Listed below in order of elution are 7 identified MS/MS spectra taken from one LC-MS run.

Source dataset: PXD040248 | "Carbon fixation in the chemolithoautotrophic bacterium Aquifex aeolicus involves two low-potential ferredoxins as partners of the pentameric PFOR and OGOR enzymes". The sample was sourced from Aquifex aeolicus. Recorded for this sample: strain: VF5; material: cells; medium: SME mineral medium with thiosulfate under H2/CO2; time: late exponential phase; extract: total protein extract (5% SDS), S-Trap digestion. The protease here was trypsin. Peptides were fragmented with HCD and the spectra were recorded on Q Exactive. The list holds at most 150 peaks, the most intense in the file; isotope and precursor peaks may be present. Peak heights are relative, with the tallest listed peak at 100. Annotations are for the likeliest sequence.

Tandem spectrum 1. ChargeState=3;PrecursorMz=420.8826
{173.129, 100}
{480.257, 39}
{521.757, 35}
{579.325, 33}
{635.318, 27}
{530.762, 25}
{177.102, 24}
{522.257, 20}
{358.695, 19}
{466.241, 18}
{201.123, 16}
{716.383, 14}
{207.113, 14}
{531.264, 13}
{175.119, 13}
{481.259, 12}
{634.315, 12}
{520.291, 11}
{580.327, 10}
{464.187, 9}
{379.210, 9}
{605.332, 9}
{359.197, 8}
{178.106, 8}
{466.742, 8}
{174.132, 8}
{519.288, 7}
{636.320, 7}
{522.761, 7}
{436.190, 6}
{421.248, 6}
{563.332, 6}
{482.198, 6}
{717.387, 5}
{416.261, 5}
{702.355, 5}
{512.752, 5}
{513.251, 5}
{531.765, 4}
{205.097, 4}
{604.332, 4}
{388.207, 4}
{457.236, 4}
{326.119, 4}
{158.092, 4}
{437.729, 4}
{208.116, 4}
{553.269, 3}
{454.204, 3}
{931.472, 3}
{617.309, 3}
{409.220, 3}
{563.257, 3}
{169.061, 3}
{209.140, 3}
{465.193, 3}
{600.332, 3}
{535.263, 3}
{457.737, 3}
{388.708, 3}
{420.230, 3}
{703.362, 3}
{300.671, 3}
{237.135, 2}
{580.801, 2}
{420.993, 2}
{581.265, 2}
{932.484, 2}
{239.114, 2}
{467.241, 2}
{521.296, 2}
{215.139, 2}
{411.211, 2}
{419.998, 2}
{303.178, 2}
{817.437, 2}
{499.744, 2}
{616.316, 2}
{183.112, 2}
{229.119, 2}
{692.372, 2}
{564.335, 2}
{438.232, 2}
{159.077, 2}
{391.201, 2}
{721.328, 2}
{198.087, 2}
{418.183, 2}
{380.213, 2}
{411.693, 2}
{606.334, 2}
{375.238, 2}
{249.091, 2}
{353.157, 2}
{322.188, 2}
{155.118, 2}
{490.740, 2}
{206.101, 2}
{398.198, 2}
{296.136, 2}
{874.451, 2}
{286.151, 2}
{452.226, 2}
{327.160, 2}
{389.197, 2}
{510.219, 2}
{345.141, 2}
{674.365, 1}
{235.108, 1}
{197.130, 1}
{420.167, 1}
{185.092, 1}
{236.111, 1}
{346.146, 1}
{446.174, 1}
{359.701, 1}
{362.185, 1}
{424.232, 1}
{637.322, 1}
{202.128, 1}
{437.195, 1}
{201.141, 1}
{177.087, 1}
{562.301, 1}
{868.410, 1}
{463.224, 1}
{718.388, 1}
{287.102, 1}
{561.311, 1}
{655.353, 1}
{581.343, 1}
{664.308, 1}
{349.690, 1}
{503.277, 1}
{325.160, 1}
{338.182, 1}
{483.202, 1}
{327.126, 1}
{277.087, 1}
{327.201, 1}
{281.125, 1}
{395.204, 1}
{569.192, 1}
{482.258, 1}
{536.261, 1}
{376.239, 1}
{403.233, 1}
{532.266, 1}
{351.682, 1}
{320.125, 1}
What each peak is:
ion	m/z
y1	175.119
y2	322.188
y3	379.210
y4	480.257
y5	579.325
y6	716.383
y6^2	358.695
y7	817.437
y7^2	409.220
y8	874.451
y8^2	437.729
y9	931.472
y9^2	466.241
y10^2	530.762
b2	201.123
y1-17	158.092
y3-17	362.185
y5-18	561.311
y5-17	562.301
y6-18^2	349.690
y9-18^2	457.236
y10-18^2	521.757
b2-18	183.112
b7-18	664.308
a2	173.129
int(GT)	159.077
int(GF-28)	177.102
int(GF)	205.097
int(HV-28)	209.140
int(VE)	229.119
int(HV)	237.135
int(TH)	239.114
int(GTH)	296.136
int(THV)	338.182
int(EGGT)	345.141
int(GGTH)	353.157
int(GTHV)	395.204
a2+i	174.132
int(GF-28)+i	178.106
b2+i	202.128
y6^2+i	359.197
y6^2+2i	359.701
y3+i	380.213
y8^2+i	438.232
y9-18^2+i	457.737
y9^2+i	466.742
y9^2+2i	467.241
y4+i	481.259
y4+2i	482.258
y10-18^2+i	522.257
y10-18^2+2i	522.761
y10^2+i	531.264
y10^2+2i	531.765
y10^2+3i	532.266
y5+i	580.327
y6+i	717.387
y6+2i	718.388
Putative peptide: TVEGGTHVTGFR - firm
Share of listed intensity explained: 64%
Residues whose order the peaks leave open: T1-V2

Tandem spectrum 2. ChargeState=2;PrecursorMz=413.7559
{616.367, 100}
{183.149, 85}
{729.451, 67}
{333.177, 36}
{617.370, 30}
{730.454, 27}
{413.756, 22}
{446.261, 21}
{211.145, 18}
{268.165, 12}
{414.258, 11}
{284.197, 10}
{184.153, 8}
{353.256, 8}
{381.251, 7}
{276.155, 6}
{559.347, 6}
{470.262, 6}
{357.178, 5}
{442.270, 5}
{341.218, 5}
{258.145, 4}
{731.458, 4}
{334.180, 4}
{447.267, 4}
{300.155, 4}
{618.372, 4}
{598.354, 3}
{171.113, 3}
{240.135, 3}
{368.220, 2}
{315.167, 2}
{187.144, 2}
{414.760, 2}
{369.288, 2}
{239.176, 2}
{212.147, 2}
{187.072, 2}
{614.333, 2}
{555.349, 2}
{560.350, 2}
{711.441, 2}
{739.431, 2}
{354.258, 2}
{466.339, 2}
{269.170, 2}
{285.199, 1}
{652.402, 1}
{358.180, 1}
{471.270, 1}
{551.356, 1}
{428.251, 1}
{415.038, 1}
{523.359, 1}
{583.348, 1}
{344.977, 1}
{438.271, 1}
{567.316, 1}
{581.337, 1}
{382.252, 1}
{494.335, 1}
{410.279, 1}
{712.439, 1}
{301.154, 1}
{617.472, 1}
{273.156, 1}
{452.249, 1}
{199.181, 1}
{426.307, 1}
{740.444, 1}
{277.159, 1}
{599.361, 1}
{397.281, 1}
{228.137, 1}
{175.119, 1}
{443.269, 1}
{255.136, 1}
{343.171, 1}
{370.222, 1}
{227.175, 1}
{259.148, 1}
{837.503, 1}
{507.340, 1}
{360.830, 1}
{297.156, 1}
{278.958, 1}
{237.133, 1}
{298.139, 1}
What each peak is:
ion	m/z
y2	276.155
y3	333.177
y4	446.261
y5	559.347
y6	616.367
y7	729.451
b2	211.145
b3	268.165
b4	381.251
b5	494.335
b6	551.356
y2-18	258.145
y3-18	315.167
y4-18	428.251
y6-18	598.354
y7-18	711.441
a2	183.149
a4	353.256
a5	466.339
a6	523.359
precursor^2	413.756
int(LG)	171.113
int(GE)	187.072
int(LI-28)	199.181
int(LI)	227.175
int(LGL)	284.197
int(IGE)	300.155
int(GLIG)	341.218
int(LGLI)	397.281
a2+i	184.153
b2+i	212.147
y2-18+i	259.148
b3+i	269.170
y2+i	277.159
int(LGL)+i	285.199
y3+i	334.180
a4+i	354.258
b4+i	382.252
precursor^2+i	414.258
precursor^2+2i	414.760
y4+i	447.267
y5+i	560.350
y6-18+i	599.361
y6+i	617.370
y6+2i	618.372
y7-18+i	712.439
y7+i	730.454
y7+2i	731.458
Putative peptide: PLGLIGEK - firm
Share of listed intensity explained: 90%
Residues whose order the peaks leave open: E7-K8

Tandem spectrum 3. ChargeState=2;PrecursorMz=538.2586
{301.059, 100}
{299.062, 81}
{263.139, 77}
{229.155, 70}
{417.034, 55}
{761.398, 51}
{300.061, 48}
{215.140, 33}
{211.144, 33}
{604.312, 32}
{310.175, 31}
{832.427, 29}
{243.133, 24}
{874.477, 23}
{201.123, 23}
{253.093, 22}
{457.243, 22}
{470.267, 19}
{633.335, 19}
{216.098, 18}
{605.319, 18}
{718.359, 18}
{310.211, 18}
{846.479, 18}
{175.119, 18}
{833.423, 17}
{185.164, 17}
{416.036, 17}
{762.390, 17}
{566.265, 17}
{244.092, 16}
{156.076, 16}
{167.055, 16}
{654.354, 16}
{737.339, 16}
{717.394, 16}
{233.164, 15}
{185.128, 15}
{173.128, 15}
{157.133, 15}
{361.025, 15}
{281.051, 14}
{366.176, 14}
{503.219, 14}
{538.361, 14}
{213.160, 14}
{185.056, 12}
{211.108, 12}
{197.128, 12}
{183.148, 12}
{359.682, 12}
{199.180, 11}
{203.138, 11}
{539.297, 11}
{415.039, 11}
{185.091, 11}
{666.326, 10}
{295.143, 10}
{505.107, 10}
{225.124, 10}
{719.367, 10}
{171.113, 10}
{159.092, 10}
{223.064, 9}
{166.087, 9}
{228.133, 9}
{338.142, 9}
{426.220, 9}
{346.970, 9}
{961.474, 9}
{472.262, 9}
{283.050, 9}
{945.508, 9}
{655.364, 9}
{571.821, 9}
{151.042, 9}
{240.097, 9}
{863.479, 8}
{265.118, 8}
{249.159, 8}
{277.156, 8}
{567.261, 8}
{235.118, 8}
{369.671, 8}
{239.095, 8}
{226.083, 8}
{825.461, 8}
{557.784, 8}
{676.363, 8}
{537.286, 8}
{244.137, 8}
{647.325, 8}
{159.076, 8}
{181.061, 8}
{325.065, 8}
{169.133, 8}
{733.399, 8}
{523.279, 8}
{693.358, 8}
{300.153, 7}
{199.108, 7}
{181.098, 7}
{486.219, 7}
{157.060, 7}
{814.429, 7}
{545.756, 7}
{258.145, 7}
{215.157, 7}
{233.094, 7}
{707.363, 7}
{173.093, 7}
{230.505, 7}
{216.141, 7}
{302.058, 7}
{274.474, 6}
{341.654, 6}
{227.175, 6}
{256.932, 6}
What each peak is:
ion	m/z
y2	310.175
y3	457.243
y4	604.312
y5	717.394
y6	832.427
y7	961.474
b2	244.092
b2-18	226.083
a2	216.098
y4+i	605.319
y6+i	833.423
Putative peptide: NEDIFFYK - good
Share of listed intensity explained: 12%
Residues whose order the peaks leave open: Y7-K8

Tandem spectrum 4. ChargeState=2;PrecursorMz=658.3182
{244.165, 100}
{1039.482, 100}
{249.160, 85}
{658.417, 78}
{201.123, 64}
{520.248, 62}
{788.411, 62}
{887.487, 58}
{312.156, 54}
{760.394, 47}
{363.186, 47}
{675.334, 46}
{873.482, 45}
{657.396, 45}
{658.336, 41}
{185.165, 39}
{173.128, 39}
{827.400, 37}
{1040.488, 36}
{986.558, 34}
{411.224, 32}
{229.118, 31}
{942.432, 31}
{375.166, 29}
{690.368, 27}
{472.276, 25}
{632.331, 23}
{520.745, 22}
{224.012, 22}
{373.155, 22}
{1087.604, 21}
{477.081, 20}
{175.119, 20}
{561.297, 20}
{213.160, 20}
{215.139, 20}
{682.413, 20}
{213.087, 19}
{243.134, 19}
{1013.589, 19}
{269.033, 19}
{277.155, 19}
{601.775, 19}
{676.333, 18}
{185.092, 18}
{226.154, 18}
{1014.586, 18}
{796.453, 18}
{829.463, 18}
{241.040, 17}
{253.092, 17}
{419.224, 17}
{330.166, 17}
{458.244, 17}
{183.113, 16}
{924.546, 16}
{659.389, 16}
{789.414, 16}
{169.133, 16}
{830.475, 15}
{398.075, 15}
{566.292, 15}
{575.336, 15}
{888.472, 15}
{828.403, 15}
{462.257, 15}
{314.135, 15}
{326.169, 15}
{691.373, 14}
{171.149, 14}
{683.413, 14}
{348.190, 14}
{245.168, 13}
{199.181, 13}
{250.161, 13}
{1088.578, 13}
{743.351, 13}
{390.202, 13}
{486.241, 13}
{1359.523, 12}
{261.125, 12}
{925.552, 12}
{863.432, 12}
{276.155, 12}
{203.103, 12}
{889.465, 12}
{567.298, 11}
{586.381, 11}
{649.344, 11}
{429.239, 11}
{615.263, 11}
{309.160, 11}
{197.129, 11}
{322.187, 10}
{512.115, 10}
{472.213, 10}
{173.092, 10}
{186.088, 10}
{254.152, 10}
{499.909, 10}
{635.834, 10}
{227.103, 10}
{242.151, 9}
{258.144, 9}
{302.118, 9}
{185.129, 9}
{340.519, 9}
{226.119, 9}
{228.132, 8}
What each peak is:
ion	m/z
y3	348.190
y4	419.224
y5	566.292
y7	827.400
y8	942.432
y9	1039.482
y9^2	520.248
y10^2	601.775
b2	277.155
a2	249.160
a2+i	250.161
y9^2+i	520.745
y5+i	567.298
y7+i	828.403
y9+i	1040.488
Putative peptide: IYPDFNFASNK - firm
Share of listed intensity explained: 20%
Residues whose order the peaks leave open: F5-N6, S9-K11

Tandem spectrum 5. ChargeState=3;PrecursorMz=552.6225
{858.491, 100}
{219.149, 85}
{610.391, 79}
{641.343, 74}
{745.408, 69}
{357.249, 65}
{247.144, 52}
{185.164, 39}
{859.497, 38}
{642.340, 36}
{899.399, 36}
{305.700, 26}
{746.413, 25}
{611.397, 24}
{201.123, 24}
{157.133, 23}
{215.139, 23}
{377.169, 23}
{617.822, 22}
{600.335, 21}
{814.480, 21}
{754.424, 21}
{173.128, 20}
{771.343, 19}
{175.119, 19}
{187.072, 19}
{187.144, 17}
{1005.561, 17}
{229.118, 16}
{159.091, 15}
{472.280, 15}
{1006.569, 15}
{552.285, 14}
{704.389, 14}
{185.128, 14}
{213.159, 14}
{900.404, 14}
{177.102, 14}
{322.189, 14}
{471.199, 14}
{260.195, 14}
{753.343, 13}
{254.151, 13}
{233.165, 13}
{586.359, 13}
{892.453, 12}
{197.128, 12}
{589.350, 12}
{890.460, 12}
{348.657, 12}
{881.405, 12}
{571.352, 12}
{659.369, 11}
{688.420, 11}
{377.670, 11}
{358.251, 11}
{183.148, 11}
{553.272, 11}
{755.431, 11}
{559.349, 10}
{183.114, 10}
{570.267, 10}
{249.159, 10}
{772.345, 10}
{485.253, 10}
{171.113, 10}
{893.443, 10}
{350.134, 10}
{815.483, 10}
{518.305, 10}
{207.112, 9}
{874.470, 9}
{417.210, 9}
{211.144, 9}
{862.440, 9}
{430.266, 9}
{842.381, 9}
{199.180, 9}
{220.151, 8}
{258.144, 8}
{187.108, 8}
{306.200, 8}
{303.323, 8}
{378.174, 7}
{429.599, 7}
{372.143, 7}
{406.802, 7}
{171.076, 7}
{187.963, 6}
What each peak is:
ion	m/z
y2	260.195
y3	357.249
y6	610.391
y6^2	305.700
y8	814.480
b4	471.199
b5	570.267
b8	771.343
b9	842.381
b10	899.399
b7-18^2	348.657
b8-18^2	377.169
int(PGV)	254.151
y6^2+i	306.200
y3+i	358.251
b8-18^2+i	377.670
b8-18^2+2i	378.174
y6+i	611.397
b8+i	772.345
y8+i	815.483
b10+i	900.404
Putative peptide: HFADVGSGAGFPGVPLK - firm
Share of listed intensity explained: 26%
Residues whose order the peaks leave open: H1-D4, G6-G8, P12-V14, L16-K17

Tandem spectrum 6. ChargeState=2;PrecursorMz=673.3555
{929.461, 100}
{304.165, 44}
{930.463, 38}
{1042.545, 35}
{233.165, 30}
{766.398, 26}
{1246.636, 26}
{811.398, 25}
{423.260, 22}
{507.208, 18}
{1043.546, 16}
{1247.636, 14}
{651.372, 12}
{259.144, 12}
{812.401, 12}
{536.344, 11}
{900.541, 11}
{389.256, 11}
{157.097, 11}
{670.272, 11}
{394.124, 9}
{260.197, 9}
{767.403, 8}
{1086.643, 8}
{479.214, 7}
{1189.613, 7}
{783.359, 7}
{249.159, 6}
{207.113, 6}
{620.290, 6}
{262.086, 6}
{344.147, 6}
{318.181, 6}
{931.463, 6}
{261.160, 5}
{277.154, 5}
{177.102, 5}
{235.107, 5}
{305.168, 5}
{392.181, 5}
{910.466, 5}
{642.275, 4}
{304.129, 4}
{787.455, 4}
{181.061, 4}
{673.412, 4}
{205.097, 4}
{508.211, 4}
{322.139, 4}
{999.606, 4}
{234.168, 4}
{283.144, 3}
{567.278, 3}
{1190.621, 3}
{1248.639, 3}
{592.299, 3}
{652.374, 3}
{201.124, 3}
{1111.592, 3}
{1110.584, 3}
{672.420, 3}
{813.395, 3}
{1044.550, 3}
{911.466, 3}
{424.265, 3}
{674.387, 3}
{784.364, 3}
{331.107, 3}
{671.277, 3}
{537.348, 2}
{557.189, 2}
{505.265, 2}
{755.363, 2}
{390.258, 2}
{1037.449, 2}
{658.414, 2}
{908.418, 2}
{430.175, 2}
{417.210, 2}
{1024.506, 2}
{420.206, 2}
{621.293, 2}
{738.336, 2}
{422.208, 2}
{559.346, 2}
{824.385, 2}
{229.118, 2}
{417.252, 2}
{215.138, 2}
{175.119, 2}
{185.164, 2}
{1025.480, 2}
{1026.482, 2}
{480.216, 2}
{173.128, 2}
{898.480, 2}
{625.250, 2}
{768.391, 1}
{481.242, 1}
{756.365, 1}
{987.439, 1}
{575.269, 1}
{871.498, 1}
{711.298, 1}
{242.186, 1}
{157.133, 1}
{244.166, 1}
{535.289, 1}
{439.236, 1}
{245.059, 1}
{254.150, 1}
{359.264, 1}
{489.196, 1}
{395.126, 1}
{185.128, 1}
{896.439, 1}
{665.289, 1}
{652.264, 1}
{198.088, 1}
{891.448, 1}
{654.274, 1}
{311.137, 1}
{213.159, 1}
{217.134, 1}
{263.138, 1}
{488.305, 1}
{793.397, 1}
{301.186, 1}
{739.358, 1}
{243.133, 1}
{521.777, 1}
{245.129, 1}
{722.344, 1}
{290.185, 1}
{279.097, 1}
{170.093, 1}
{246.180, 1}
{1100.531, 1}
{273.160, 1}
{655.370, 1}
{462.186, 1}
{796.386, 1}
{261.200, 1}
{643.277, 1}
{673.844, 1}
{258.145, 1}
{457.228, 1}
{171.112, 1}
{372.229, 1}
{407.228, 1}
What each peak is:
ion	m/z
y2	260.197
y3	423.260
y4	536.344
y5	651.372
y6	766.398
y7	929.461
y8	1042.545
y8^2	521.777
y9	1189.613
y10	1246.636
b2	157.097
b3	304.165
b4	417.252
y2-18	242.186
a4	389.256
int(GF-28)	177.102
int(DI-28)	201.124
int(GF)	205.097
int(DI)	229.118
int(FI-28)	233.165
int(IY-28)	249.159
int(FI)	261.160
int(IY)	277.154
int(YD)	279.097
int(GFI)	318.181
int(DDI)	344.147
int(IYD)	392.181
int(YDD)	394.124
int(GFIY)	481.242
int(DIYL)	505.265
int(IYDD)	507.208
int(FI-28)+i	234.168
y2+i	261.200
b3+i	305.168
a4+i	390.258
int(YDD)+i	395.126
y3+i	424.265
int(IYDD)+i	508.211
y4+i	537.348
y5+i	652.374
y6+i	767.403
y7+i	930.463
y7+2i	931.463
y8+i	1043.546
y8+2i	1044.550
y9+i	1190.621
y10+i	1247.636
y10+2i	1248.639
Putative peptide: VGFIYDDIYLK - firm
Share of listed intensity explained: 66%
Residues whose order the peaks leave open: L10-K11
Another precursor seems to contribute: YASLVPFFGSEK (2+), giving b2 235.107, b3 322.139, y4 420.206, y5 567.278, y7 811.398, y8 910.466, y10 1110.584

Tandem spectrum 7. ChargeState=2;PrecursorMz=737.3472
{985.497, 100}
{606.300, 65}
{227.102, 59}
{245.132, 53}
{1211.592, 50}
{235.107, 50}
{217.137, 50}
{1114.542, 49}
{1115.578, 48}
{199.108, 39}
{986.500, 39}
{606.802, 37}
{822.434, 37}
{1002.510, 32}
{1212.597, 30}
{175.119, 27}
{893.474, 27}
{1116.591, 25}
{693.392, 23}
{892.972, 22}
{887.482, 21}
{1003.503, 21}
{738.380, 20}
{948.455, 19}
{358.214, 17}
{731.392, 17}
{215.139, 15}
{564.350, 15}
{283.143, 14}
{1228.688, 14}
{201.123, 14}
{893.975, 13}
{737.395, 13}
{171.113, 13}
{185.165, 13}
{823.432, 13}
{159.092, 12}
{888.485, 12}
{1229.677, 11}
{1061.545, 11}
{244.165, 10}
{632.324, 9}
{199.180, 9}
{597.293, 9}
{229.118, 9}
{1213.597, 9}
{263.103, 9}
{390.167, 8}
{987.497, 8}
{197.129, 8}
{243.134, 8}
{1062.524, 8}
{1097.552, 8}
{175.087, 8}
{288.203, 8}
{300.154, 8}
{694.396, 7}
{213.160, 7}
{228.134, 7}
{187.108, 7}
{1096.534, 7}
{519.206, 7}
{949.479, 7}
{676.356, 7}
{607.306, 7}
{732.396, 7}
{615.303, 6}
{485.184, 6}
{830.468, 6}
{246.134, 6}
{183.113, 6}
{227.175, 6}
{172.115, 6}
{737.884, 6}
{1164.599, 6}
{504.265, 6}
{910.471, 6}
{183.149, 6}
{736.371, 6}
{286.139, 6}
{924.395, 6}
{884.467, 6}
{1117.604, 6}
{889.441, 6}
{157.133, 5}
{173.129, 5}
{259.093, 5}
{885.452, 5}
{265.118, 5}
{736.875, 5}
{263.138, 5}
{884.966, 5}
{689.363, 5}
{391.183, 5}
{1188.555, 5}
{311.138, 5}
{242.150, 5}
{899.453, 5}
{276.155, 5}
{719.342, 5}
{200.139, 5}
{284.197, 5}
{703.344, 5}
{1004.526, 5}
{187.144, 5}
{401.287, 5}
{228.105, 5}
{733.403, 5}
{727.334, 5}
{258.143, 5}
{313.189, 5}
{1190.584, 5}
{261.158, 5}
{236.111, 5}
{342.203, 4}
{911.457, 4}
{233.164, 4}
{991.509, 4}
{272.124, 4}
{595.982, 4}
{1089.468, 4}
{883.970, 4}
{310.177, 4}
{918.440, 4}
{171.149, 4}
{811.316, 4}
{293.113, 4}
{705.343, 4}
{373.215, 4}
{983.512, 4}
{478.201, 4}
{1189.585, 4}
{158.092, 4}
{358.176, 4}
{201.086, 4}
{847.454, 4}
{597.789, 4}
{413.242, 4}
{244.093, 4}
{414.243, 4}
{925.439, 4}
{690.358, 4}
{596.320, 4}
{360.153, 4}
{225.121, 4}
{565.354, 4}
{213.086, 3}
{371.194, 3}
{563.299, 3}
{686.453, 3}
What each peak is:
ion	m/z
y1	175.119
y2	288.203
y3	401.287
y4	564.350
y5	693.392
y6	822.434
y7	985.497
y8	1114.542
y9	1211.592
y9^2	606.300
b2	263.103
b3	360.153
y1-17	158.092
y8-18	1096.534
y9-18^2	597.293
a2	235.107
int(PEY)	390.167
int(PEYE)	519.206
int(PEYEEY)	811.316
a2+i	236.111
y4+i	565.354
y9-18^2+i	597.789
y9^2+i	606.802
y9^2+2i	607.306
y5+i	694.396
y6+i	823.432
y7+i	986.500
y7+2i	987.497
y9+i	1212.597
y9+2i	1213.597
Putative peptide: DFPEYEEYILR - firm
Share of listed intensity explained: 36%
Residues whose order the peaks leave open: D1-F2
Another precursor seems to contribute: MLILDGVVQLDEK (2+), giving b2 245.132, y2 276.155, b3 358.214, y3 391.183, y4 504.265, y5 632.324, y6 731.392, y8 887.482, y9 1002.510